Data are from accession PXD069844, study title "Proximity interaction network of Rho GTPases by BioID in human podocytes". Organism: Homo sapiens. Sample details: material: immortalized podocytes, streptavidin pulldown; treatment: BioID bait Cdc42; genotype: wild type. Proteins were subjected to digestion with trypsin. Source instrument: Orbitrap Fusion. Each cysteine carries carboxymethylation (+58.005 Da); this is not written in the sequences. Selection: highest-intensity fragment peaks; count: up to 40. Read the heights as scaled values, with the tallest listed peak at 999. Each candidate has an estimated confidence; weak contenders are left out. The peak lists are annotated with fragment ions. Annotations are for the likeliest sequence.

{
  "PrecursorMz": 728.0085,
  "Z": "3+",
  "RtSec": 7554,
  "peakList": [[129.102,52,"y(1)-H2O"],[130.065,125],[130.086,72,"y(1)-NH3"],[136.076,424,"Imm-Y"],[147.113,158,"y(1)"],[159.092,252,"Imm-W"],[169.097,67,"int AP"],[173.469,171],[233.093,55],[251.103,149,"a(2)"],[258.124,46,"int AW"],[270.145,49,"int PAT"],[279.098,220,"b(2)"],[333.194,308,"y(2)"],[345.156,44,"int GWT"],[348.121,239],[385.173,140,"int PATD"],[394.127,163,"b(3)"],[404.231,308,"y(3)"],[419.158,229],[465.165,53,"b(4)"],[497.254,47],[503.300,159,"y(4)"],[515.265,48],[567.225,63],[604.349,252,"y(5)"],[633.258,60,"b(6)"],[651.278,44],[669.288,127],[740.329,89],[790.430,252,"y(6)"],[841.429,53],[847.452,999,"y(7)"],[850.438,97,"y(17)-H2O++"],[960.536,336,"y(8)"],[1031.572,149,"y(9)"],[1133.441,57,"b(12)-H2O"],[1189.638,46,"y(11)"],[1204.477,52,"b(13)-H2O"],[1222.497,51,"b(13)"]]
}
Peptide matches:
  YDS[Formyl]APATDGSGTALGWTVAWK | 65%
  [Formyl]-YDSAPATDGSGTALGWTVAWK | 10%
  YDSAPATDGS[Formyl]GTALGWTVAWK | 5%
These differ only in where the modification sits.
Protein match: Streptavidin (P22629) | Residues: 84-104 | Taxon: Streptomyces avidinii